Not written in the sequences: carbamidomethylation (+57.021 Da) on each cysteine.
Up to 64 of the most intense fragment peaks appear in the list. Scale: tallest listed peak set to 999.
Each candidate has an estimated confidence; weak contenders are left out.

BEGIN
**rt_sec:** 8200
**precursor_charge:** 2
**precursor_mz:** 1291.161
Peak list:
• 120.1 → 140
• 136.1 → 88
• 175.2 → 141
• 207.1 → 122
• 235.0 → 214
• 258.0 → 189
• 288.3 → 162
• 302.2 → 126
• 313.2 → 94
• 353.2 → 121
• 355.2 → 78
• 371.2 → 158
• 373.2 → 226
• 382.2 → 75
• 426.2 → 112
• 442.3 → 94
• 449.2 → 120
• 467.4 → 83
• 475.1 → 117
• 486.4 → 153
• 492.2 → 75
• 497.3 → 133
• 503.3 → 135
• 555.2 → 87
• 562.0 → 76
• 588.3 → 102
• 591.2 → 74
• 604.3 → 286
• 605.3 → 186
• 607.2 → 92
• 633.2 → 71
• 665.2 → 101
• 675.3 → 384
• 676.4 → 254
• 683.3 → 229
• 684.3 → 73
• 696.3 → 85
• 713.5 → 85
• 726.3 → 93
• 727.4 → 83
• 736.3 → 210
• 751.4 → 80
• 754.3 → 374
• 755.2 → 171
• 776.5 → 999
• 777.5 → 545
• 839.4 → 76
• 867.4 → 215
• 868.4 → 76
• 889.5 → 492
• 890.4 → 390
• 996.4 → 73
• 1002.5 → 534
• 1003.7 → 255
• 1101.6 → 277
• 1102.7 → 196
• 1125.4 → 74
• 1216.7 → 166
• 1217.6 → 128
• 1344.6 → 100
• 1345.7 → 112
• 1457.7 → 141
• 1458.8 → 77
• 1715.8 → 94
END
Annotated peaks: F immonium = 120.1; Y immonium = 136.1; y_1 = 175.2; a_2 = 207.1; b_2 = 235.0; y_2 = 288.3; y_3-H2O = 371.2; b_3 = 382.2; y_4-NH3 = 486.4; b_4 = 497.3; y_4 = 503.3; y_5 = 604.3; b_6-H2O = 665.2; y_6 = 675.3; b_6 = 683.3; b_6 isotope = 684.3; a_7 = 726.3; b_7-H2O = 736.3; b_7 = 754.3; b_7 isotope = 755.2; y_7 = 776.5; y_7 isotope = 777.5; a_8 = 839.4; b_8 = 867.4; b_8 isotope = 868.4; y_8 = 889.5; y_9 = 1002.5; y_9 isotope = 1003.7; y_10 = 1101.6; y_10 isotope = 1102.7; y_11 = 1216.7; y_11 isotope = 1217.6; y_12 = 1344.6; y_13 = 1457.7; y_13 isotope = 1458.8
Proposed sequence: AYFDGEAIQELQDVLITATNTLR
Est. probability: 0.99
Modifications: none | Molecular formula: C114H181N29O39 | Share of listed intensity explained: 69% | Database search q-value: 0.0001 | Protein match: Uncharacterized protein (SPN3US_0249, G5DEZ2) | Residues: 102-124 | Protein's organism: Salmonella phage | Observed mass: 2580.307 Da

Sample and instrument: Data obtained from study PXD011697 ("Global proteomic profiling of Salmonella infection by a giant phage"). organism=Salmonella phage SPN3US. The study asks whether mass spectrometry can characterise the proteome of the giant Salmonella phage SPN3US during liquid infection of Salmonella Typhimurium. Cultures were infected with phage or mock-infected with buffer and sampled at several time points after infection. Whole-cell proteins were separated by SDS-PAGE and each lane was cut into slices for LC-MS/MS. Sample conditions: material: cells; medium: M9CA medium with glucose. The proteins had been digested by trypsin. Spectrometer: Orbitrap Fusion Lumos. Fragment tolerance: 0.5 m/z.